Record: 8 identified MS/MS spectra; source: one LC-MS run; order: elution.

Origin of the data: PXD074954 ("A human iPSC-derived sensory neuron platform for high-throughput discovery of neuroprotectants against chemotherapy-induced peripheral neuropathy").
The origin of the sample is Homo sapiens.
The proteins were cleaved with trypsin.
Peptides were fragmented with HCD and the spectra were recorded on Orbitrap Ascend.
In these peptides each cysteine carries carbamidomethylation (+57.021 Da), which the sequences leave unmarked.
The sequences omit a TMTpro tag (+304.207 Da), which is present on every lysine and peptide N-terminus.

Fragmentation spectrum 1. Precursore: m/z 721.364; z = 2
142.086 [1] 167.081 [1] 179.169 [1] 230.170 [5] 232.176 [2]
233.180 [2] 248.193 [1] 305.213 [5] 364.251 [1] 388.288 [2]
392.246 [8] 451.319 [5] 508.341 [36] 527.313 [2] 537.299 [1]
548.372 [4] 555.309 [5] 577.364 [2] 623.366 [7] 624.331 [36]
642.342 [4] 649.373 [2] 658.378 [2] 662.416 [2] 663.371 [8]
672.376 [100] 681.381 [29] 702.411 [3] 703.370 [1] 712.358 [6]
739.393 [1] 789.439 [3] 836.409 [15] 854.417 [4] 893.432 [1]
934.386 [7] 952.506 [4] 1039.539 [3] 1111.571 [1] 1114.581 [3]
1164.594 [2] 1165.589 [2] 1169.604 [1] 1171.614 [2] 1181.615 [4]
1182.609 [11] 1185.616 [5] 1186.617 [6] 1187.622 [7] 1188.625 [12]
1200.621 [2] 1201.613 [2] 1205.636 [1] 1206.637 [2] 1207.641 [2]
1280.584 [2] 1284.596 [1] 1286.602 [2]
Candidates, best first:
* SYS(ph)PDGK, 99%
PTMs: phosphorylation on S3
Calculated mass: 1440.7147 Da
Cleavages seen: 5 of 6
From protein: Matrin-3 (MATR3, P43243)
Position in protein: 596-602
Species: Homo sapiens
Interpreted peaks: 305.21 -> intact tag | 364.25 -> a1 | 392.25 -> b1 | 451.32 -> y1 | 508.34 -> y2 | 527.31 -> a2 | 537.30 -> b2-H2O | 555.31 -> b2 | 623.37 -> y3 | 624.33 -> b3-H3PO4 | 672.38 -> precursor-H3PO4²⁺ | 702.41 -> y4-H2O | 712.36 -> precursor-H2O²⁺ | 789.44 -> y5-H3PO4 | 836.41 -> b5-H3PO4 | 893.43 -> b6-H3PO4 | 934.39 -> b5 | 952.51 -> y6-H3PO4

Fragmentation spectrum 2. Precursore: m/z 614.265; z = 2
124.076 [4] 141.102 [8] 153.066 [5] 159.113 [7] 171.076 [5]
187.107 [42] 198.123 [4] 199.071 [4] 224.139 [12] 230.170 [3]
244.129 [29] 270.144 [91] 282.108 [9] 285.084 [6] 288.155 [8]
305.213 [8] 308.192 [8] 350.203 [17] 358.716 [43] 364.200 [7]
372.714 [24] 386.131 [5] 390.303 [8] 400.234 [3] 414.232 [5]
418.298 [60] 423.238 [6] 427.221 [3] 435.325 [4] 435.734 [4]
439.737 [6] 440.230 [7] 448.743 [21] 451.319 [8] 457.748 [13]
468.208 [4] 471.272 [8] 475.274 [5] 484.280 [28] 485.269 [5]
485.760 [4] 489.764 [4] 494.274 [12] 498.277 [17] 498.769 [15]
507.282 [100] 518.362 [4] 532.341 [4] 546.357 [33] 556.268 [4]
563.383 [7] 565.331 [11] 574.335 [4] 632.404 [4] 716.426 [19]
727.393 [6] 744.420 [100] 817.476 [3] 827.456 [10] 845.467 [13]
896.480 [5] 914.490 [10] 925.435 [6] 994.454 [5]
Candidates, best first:
* LQS(ph)ETS(ph)V, 98%
PTMs: phosphorylation on S3 and phosphorylation on S6
Calculated mass: 1226.5158 Da
Cleavages seen: 4 of 6
Interpreted peaks: 187.11 -> y2-H3PO4 | 285.08 -> y2 | 288.16 -> y3-H3PO4 | 305.21 -> intact tag | 386.13 -> y3 | 390.30 -> a1 | 418.30 -> b1 | 518.36 -> a2 | 546.36 -> b2 | 744.42 -> b4-H3PO4 | 845.47 -> b5-H3PO4 | 925.44 -> b5-H2O

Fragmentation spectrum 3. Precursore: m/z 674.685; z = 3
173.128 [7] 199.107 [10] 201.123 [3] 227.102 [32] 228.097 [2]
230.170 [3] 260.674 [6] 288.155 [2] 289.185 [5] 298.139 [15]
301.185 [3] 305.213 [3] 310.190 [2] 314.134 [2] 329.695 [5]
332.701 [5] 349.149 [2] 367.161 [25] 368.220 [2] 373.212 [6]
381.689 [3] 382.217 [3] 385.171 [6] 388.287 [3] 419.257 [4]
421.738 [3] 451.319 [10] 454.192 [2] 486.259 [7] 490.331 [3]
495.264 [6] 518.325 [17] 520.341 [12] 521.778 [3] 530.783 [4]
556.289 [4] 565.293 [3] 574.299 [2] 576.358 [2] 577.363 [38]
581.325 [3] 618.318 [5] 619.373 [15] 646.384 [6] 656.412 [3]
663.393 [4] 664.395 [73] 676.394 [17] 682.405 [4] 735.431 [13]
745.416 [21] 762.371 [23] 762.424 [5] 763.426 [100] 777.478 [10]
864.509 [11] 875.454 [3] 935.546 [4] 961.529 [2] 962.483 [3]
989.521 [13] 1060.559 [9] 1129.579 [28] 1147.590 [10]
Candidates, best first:
* GGVTGSPEASISGS(ph)K, 99%
PTMs: phosphorylation on S14
Calculated mass: 2021.0327 Da
Cleavages seen: 11 of 14
From protein: Neuroblast differentiation-associated protein AHNAK (AHNAK, Q09666)
Position in protein: 5726-5740
Species: Homo sapiens
Interpreted peaks: 173.13 -> int(VT-CO) | 199.11 -> int(PE-CO) | 201.12 -> int(VT) | 227.10 -> int(PE) | 260.67 -> y2-H3PO4²⁺ | 288.16 -> int(SIS) | 289.19 -> y3-H3PO4²⁺ | 298.14 -> int(PEA) | 305.21 -> intact tag | 314.13 -> int(SPE) | 332.70 -> y4-H3PO4²⁺ | 381.69 -> y4²⁺ | 385.17 -> int(SPEA) | 419.26 -> b2 | 451.32 -> y1 | 490.33 -> a3 | 518.33 -> b3 | 520.34 -> y2-H3PO4 | 577.36 -> y3-H3PO4 | 581.33 -> y9-H3PO4²⁺ | 618.32 -> y2 | 619.37 -> b4 | 664.40 -> y4-H3PO4 | 676.39 -> b5 | 735.43 -> a6 | 745.42 -> b6-H2O | 762.37 -> y4 | 763.43 -> b6 | 777.48 -> y5-H3PO4 | 864.51 -> y6-H3PO4 | 875.45 -> y5 | 935.55 -> y7-H3PO4 | 961.53 -> a8 | 962.48 -> y6 | 989.52 -> b8 | 1060.56 -> b9 | 1129.58 -> b10-H2O | 1147.59 -> b10

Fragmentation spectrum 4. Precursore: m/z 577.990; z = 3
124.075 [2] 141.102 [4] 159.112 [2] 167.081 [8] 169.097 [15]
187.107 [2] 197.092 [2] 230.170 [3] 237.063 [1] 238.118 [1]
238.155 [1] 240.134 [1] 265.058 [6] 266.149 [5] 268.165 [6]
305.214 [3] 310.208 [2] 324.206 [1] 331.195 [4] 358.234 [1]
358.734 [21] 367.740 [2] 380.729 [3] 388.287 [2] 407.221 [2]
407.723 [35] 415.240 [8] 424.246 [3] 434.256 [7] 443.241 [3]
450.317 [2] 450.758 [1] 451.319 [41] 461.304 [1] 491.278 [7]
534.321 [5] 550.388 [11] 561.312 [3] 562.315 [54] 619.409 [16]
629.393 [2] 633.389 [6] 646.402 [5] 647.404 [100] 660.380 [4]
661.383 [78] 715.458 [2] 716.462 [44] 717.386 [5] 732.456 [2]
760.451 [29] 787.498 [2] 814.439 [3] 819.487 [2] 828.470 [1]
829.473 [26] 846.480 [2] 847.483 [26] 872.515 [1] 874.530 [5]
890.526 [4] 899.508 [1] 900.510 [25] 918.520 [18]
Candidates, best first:
* EGAVVSAPS(ph)VK, 99%
PTMs: phosphorylation on S9
Calculated mass: 1730.9465 Da
Cleavages seen: 10 of 10
From protein: Protein scribble homolog (SCRIB, Q14160)
Position in protein: 695-705
Species: Homo sapiens
Interpreted peaks: 141.10 -> int(AP-CO) | 159.11 -> int(VS-CO) | 169.10 -> int(AP) | 187.11 -> int(VS) | 237.06 -> int(PS(ph)-CO) | 265.06 -> int(PS(ph)) | 305.21 -> intact tag | 310.21 -> y3-H3PO4²⁺ | 358.73 -> y4-H3PO4²⁺ | 407.72 -> y4²⁺ | 434.26 -> b1 | 443.24 -> y5²⁺ | 451.32 -> y1 | 491.28 -> b2 | 534.32 -> a3 | 550.39 -> y2 | 562.32 -> b3 | 619.41 -> y3-H3PO4 | 633.39 -> a4 | 661.38 -> b4 | 716.46 -> y4-H3PO4 | 717.39 -> y3 | 732.46 -> a5 | 760.45 -> b5 | 787.50 -> y5-H3PO4 | 814.44 -> y4 | 819.49 -> a6 | 829.47 -> b6-H2O | 847.48 -> b6 | 874.53 -> y6-H3PO4 | 890.53 -> a7 | 900.51 -> b7-H2O | 918.52 -> b7

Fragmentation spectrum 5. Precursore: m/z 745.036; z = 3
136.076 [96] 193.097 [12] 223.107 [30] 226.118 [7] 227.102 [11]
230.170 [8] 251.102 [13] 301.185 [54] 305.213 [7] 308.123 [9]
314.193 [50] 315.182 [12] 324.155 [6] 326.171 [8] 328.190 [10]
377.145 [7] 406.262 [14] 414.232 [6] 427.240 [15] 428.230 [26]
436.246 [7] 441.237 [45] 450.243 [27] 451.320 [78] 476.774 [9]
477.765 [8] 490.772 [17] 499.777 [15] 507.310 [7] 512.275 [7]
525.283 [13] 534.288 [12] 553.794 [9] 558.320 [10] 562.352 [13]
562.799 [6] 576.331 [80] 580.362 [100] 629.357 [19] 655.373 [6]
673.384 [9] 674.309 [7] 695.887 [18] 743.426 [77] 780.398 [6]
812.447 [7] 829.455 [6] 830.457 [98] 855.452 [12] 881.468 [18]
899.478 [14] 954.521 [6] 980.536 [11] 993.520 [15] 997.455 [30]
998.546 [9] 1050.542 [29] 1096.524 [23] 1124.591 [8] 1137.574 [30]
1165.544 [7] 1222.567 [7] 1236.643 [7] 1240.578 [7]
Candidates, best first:
* TTS(ph)PPEVSGYSYEK, 98%
PTMs: phosphorylation on S3
Calculated mass: 2232.0848 Da
Cleavages seen: 11 of 13
From protein: Microtubule-associated protein 1B (MAP1B, P46821)
Position in protein: 1963-1976
Species: Homo sapiens
Interpreted peaks: 136.08 -> Imm-Y | 223.11 -> int(YS-CO) | 227.10 -> int(PE) | 251.10 -> int(YS) | 305.21 -> intact tag | 308.12 -> int(SGY) | 324.16 -> int(PPE) | 326.17 -> int(PEV) | 406.26 -> b1 | 451.32 -> y1 | 507.31 -> b2 | 562.35 -> y2-H2O | 576.33 -> b3-H3PO4 | 580.36 -> y2 | 673.38 -> b4-H3PO4 | 674.31 -> b3 | 743.43 -> y3 | 780.40 -> y11²⁺ | 812.45 -> y4-H2O | 830.46 -> y4 | 899.48 -> b6-H3PO4 | 993.52 -> y5 | 997.46 -> b6 | 998.55 -> b7-H3PO4 | 1050.54 -> y6 | 1096.52 -> b7 | 1137.57 -> y7 | 1165.54 -> b8-H2O | 1222.57 -> b9-H2O | 1236.64 -> y8 | 1240.58 -> b9

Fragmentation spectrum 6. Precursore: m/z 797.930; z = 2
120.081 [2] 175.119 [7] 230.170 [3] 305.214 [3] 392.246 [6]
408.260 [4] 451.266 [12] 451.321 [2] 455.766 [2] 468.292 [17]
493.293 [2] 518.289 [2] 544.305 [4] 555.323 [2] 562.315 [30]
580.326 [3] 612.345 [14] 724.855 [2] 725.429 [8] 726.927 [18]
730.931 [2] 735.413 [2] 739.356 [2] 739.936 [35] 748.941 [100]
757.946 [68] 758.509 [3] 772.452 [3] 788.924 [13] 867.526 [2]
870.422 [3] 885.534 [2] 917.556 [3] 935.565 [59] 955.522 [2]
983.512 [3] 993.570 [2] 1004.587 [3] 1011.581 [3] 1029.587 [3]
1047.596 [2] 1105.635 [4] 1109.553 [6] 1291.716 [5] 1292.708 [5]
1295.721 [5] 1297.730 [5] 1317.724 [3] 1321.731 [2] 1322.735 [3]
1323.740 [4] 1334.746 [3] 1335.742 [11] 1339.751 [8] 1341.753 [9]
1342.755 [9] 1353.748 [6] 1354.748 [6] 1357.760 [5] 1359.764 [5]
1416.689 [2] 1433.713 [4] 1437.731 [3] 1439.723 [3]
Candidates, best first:
* STS(ph)PIIGSPPVR, 99%
PTMs: phosphorylation on S3
Calculated mass: 1593.8452 Da
Cleavages seen: 8 of 11
From protein: Protein PAT1 homolog 1 (PATL1, Q86TB9)
Position in protein: 177-188
Species: Homo sapiens
Interpreted peaks: 175.12 -> y1 | 305.21 -> intact tag | 392.25 -> b1 | 451.27 -> y4-NH3 | 468.29 -> y4 | 493.29 -> b2 | 555.32 -> y5 | 562.32 -> b3-H3PO4 | 612.35 -> y6 | 725.43 -> y7 | 748.94 -> precursor-H3PO4²⁺ | 772.45 -> b5-H3PO4 | 788.92 -> precursor-H2O²⁺ | 870.42 -> b5 | 885.53 -> b6-H3PO4 | 917.56 -> y9-H2O | 935.57 -> y9 | 955.52 -> a6 | 983.51 -> b6 | 1004.59 -> y10-H3PO4 | 1029.59 -> b8-H3PO4 | 1105.64 -> y11-H3PO4 | 1109.55 -> b8-H2O

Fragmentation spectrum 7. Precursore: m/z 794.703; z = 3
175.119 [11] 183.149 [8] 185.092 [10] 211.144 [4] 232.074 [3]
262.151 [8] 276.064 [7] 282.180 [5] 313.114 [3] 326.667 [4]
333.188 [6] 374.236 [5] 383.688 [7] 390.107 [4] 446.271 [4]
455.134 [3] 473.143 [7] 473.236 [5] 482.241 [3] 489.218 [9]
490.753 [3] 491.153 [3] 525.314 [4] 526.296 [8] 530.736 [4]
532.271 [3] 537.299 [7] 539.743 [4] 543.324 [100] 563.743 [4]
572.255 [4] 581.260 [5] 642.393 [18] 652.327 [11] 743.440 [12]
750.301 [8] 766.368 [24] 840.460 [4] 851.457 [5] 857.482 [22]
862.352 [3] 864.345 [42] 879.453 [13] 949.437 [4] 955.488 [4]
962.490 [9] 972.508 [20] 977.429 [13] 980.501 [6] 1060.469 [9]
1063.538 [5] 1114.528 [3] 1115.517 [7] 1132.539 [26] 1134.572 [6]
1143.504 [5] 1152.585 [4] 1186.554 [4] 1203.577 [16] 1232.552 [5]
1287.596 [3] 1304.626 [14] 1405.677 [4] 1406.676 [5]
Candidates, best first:
* S(ph)YDNLTTACDNTVPLASR, 99%
PTMs: phosphorylation on S1
Calculated mass: 2381.0895 Da
Cleavages seen: 15 of 17
From protein: Phosphatidylinositol-3,5-bisphosphate 3-phosphatase MTMR3 (MTMR3, Q13615)
Position in protein: 613-630
Species: Homo sapiens
Interpreted peaks: 175.12 -> y1 | 183.15 -> int(PL-CO) | 211.14 -> int(PL) | 232.07 -> int(AC) | 262.15 -> y2 | 276.06 -> int(CD) | 282.18 -> int(PLA) | 333.19 -> y3 | 390.11 -> int(CDN) | 446.27 -> y4 | 491.15 -> int(CDNT) | 525.31 -> y5-H2O | 526.30 -> y5-NH3 | 537.30 -> b2-H3PO4 | 543.32 -> y5 | 642.39 -> y6 | 652.33 -> b3-H3PO4 | 743.44 -> y7 | 750.30 -> b3 | 766.37 -> b4-H3PO4 | 840.46 -> y8-NH3 | 857.48 -> y8 | 864.35 -> b4 | 879.45 -> b5-H3PO4 | 949.44 -> a5 | 955.49 -> y9-NH3 | 972.51 -> y9 | 977.43 -> b5 | 980.50 -> b6-H3PO4 | 1060.47 -> b6-H2O | 1114.53 -> y10-H2O | 1115.52 -> y10-NH3 | 1132.54 -> y10 | 1152.59 -> b8-H3PO4 | 1186.55 -> y11-NH3 | 1203.58 -> y11 | 1232.55 -> b8-H2O | 1287.60 -> y12-NH3 | 1304.63 -> y12 | 1405.68 -> y13 | 1406.68 -> y13 M+1

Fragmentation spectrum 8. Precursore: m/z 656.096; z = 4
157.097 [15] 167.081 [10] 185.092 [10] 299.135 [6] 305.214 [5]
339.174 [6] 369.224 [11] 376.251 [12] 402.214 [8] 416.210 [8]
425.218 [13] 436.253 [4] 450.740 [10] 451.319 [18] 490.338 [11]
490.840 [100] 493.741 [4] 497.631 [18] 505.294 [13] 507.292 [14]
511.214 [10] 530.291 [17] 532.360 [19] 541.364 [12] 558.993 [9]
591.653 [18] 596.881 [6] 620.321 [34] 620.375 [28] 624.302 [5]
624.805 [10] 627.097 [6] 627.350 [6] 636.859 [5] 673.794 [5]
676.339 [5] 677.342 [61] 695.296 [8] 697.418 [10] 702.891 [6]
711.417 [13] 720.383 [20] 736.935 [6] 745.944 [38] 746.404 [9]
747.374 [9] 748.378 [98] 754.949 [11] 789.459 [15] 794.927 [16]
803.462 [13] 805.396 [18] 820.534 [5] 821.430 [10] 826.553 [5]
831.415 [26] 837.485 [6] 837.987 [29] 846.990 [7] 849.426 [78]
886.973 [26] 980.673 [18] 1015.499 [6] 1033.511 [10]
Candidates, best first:
* AEDGATPSPSNET(ph)PKK, 98%
PTMs: phosphorylation on T13
Calculated mass: 2620.3567 Da
Cleavages seen: 11 of 15
From protein: Myristoylated alanine-rich C-kinase substrate (MARCKS, P29966)
Position in protein: 138-153
Species: Homo sapiens
Interpreted peaks: 157.10 -> int(PS-CO) | 167.08 -> int(PS-H2O) | 185.09 -> int(PS) | 299.14 -> int(PSN) | 305.21 -> intact tag | 376.25 -> b1 | 451.32 -> y1 | 490.84 -> y3²⁺ | 505.29 -> b2 | 530.29 -> y8³⁺ | 532.36 -> y4-H3PO4²⁺ | 591.65 -> y10³⁺ | 596.88 -> y5-H3PO4²⁺ | 620.32 -> b3 | 636.86 -> y5-H2O²⁺ | 677.34 -> b4 | 697.42 -> y7-H3PO4²⁺ | 702.89 -> y6²⁺ | 720.38 -> a5 | 745.94 -> y8-H3PO4²⁺ | 746.40 -> y7²⁺ | 748.38 -> b5 | 789.46 -> y9-H3PO4²⁺ | 794.93 -> y8²⁺ | 821.43 -> a6 | 831.42 -> b6-H2O | 837.99 -> y10-H3PO4²⁺ | 849.43 -> b6 | 886.97 -> y10²⁺ | 980.67 -> y3 | 1015.50 -> b8-H2O | 1033.51 -> b8